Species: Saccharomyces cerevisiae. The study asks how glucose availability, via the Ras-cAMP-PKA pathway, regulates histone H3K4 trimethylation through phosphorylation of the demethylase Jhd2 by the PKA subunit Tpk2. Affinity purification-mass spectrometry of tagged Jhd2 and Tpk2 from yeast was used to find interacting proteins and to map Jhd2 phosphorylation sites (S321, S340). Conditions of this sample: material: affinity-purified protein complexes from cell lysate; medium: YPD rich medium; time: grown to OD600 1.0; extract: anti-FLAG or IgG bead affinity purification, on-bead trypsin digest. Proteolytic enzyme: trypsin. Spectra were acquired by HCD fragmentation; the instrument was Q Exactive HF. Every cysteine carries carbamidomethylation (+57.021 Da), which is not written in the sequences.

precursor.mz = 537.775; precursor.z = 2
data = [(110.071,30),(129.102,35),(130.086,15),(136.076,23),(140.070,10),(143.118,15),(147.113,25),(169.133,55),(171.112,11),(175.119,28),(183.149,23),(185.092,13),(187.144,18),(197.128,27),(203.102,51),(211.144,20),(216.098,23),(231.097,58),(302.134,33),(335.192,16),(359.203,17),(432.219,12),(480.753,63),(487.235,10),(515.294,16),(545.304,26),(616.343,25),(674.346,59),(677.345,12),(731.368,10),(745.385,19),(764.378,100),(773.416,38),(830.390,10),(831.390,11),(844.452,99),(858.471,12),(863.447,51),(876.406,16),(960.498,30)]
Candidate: TEAVEIEQR
P(correct): 99%
PTMs: none; Theoretical neutral mass: 1073.5353 Da; Explained intensity: 35%; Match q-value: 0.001; From protein: Ribonucleoside-diphosphate reductase small chain 1 (RNR2, P09938); Specificity: one end was not made by the enzyme; Order not fixed by the main ion series: T1-E2, E7-Q8
Fragment matches:
175.119  y_1
203.102  a_2
231.097  b_2
302.134  b_3
432.219  y_3
545.304  y_4
674.346  y_5
773.416  y_6
844.452  y_7